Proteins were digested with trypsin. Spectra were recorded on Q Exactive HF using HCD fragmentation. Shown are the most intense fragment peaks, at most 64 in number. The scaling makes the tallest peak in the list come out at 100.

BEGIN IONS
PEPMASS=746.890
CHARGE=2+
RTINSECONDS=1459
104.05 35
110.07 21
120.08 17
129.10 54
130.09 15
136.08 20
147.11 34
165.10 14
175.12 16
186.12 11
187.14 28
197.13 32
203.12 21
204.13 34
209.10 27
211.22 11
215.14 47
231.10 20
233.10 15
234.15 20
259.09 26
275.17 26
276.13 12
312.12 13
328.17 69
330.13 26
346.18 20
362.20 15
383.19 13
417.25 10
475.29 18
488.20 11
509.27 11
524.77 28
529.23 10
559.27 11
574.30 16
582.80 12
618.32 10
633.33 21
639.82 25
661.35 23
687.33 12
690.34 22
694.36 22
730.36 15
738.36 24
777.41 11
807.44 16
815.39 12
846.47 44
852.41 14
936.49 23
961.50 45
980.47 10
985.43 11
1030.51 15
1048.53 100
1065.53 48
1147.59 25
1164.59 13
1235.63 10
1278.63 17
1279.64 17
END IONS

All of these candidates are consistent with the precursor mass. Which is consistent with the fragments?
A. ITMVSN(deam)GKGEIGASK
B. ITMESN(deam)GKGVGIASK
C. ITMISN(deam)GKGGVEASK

Candidate A: ITMVSN(deam)GKGEIGASK.

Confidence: confident
What each peak is: 147.11 -> y1 +K; 234.15 -> y2 +S; 362.20 -> y4 +GA; 475.29 -> y5 +I; 661.35 -> y7 +GE; 846.47 -> y9 +GK; 961.50 -> y10 +N(deam); 1048.53 -> y11 +S; 524.77 -> y11^2; 1147.59 -> y12 +V; 574.30 -> y12^2; 1278.63 -> y13 +M; 639.82 -> y13^2; 690.34 -> y14^2 +T; 215.14 -> b2 +IT; 346.18 -> b3 +M; 129.10 -> y1-H2O; 130.09 -> y1-NH3; 197.13 -> b2-H2O; 328.17 -> b3-H2O; 187.14 -> a2; 186.12 -> internal GK; 233.10 -> internal TM; 104.05 -> imm M; 1279.64 -> y13+i